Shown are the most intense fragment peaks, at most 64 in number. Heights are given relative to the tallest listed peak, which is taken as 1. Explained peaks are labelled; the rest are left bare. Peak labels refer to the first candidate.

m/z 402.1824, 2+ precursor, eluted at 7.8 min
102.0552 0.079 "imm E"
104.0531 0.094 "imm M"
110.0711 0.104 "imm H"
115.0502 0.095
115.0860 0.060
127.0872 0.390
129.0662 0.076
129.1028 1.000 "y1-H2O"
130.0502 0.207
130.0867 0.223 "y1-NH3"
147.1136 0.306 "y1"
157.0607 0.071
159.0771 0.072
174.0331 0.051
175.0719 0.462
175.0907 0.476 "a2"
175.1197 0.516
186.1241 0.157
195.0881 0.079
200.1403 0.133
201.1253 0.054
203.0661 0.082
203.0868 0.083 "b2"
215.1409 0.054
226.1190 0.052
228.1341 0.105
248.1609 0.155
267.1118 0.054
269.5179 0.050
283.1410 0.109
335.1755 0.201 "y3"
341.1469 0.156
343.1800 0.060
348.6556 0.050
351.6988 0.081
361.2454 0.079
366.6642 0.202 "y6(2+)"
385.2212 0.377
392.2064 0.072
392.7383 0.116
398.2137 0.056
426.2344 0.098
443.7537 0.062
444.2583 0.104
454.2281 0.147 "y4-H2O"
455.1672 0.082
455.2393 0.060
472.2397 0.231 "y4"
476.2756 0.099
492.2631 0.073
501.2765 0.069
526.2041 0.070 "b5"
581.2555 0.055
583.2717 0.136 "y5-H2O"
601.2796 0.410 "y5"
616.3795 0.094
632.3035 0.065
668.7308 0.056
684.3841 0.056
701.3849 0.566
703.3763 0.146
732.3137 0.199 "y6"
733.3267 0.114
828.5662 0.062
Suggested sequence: AMEHGMK
Estimated confidence: 99%
Modifications: none
Elemental formula: C32H54N10O10S2
Calculated monoisotopic mass: 802.3466 Da
Explained intensity: 40%
Backbone bonds with an ion: 6 of 6
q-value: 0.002
Precursor neutral mass: 802.350 Da
Residues the ladder does not order: none

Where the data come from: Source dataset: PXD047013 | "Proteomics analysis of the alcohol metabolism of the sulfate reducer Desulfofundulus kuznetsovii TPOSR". The specimen is from Desulfofundulus sp. TPOSR. Conditions of this sample: strain: TPOSR (DSM 110707); genome: GCF_011393055.1; material: cells; treatment: lactate (20 mM) as electron donor; time: mid-exponential phase. For digestion, trypsin was used. For these measurements the instrument was Orbitrap Exploris 480 and fragmentation was done by HCD.